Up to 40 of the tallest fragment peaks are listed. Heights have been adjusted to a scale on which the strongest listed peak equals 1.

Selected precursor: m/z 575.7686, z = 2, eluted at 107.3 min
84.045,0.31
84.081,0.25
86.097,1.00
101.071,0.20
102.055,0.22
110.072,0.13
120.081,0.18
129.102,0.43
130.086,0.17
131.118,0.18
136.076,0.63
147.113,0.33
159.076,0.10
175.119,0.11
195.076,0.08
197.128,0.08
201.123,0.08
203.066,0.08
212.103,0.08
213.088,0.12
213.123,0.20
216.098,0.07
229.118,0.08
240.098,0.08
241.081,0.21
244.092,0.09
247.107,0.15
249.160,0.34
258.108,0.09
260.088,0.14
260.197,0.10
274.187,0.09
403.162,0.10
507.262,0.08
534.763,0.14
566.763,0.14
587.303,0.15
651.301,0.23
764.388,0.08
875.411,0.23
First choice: QEEIDEM(+15.99)LK
Certainty: likely, 70%
Competing matches: QEELDEM(+15.99)LK (long shot, 25%)
Measured neutral mass: 1149.523 Da
Peak identities, taking the likeliest candidate: {"86.097": "imm L/I", "129.102": "y1-H2O", "147.113": "y1", "84.045": "imm E-H2O", "84.081": "imm K-NH3", "651.301": "y5", "875.411": "y7-H2O", "102.055": "imm E", "241.081": "b2-NH3", "101.071": "a1", "130.086": "y1-NH3", "587.303": "y5-CH4SO", "566.763": "prec-H2O^2", "260.197": "y2", "258.108": "b2", "240.098": "b2-H2O", "764.388": "y6"}

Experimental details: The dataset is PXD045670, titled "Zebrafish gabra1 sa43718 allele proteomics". Organism(s): Danio rerio. The protease used was trypsin. Measurements were performed with Q Exactive as the instrument.